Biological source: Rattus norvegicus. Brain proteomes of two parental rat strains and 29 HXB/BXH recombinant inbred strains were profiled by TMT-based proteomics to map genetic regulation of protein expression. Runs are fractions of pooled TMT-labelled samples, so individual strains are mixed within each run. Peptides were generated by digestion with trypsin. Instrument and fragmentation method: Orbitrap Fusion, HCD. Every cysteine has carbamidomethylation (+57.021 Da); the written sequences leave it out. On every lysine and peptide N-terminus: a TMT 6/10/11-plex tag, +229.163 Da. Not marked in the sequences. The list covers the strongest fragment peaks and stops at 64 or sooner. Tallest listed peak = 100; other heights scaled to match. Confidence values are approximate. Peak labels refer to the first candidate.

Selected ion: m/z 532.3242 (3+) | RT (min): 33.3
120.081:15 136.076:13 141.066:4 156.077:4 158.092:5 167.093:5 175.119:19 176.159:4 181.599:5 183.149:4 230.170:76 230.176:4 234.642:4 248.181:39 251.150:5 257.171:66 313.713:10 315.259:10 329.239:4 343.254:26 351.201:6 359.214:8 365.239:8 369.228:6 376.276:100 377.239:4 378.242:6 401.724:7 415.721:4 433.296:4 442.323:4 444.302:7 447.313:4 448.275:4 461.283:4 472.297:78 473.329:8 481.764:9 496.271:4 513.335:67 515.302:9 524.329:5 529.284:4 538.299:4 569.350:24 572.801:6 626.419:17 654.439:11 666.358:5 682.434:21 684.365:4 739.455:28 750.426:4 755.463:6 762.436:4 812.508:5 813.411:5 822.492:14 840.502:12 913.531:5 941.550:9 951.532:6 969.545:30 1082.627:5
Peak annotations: 230.170 [whole tag], 251.150 [int(LH)], 257.171 [y2^2], 313.713 [y3^2], 315.259 [a1], 343.254 [b1], 369.228 [y4-H2O^2], 376.276 [y1], 444.302 [a2], 472.297 [b2], 513.335 [y2], 569.350 [b3], 626.419 [y3], 654.439 [a4], 682.434 [b4], 739.455 [b5], 755.463 [y4], 812.508 [a6], 822.492 [b6-H2O], 840.502 [b6], 913.531 [y6], 941.550 [a7], 951.532 [b7-H2O], 969.545 [b7], 1082.627 [b8]
Assignment: LEPLGTELHK, very high, 99%
Modified residues: only the fixed ones
Formula: C67[13C]8H125N15[15N]2O20
Error: +0.7 ppm
Matched intensity: 71%
Cleavages seen: 9 of 9
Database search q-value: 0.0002
Taxon: Rattus norvegicus